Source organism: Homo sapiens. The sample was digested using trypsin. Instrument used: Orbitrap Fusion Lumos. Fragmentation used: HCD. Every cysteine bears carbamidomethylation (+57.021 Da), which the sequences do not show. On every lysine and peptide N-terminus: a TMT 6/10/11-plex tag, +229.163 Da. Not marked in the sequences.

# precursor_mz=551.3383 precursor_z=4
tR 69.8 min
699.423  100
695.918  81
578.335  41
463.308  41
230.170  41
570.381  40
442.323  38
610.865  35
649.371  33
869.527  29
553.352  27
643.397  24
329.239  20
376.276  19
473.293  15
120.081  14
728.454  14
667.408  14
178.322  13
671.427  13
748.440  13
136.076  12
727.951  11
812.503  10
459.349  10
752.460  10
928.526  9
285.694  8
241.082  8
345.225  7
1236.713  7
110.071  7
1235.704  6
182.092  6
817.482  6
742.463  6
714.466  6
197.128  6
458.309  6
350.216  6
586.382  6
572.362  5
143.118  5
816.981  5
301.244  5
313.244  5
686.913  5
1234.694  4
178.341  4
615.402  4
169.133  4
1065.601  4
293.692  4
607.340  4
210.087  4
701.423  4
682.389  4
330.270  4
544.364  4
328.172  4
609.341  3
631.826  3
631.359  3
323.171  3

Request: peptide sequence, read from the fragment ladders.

At charge 4+, a precursor m/z of 551.3383 gives a neutral mass of 2201.324 Da.

y-ion series, C-terminus onward, starting at 19.018 (water plus a proton):
y1 376.276: +357.258 = K(+229.16)
y2 463.308: +87.032 = S
y3 578.335: +115.027 = D
y4 649.371: +71.036 = A
y5 748.440: +99.069 = V
Taking the last y ion from MH+ leaves 1453.89 = a gap (residues unknown)

b-ion ladder, read starting at the N-terminus, from a single proton (1.007):
b1 329.239: +328.232 = V with the terminal +229.16
b2 442.323: +113.084 = L/I
b3 570.381: +128.058 = Q
b4 699.423: +129.042 = E
b5 812.503: +113.080 = L/I
b6 869.527: +57.024 = G

Between the cleavages of b 869.527 and y 748.440, by the precursor mass: 585.37 = a gap (residues unknown)

So far the sequence reads VLQELG[585.37 Da]VADSK, with masses in place of the unread parts. L stands for leucine or isoleucine, which have the same mass.

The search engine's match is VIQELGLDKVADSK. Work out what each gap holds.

585.37: LDK(+229.16), 585.369 by calculation
Peptide mass: 2201.324 Da (calculated).

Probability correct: 0.99
What each peak is:
- tag ion, 230.170
- a1, 301.244
- b1, 329.239
- y1, 376.276
- b2, 442.323
- y2, 463.308
- internal-DK, 473.293
- y6^2+, 553.352
- b3, 570.381
- internal-DKV, 572.362
- y3, 578.335
- y7^2+, 610.865
- y4-H2O, 631.359
- internal-GLDK, 643.397
- y4, 649.371
- y8^2+, 667.408
- a4, 671.427
- y9-H2O^2+, 686.913
- y9^2+, 695.918
- b4, 699.423
- b9^2+, 727.951
- b9^2+ M+1, 728.454
- y5, 748.440
- y10^2+, 752.460
- b5, 812.503
- y11^2+, 816.981
- y11^2+ M+1, 817.482
- b6, 869.527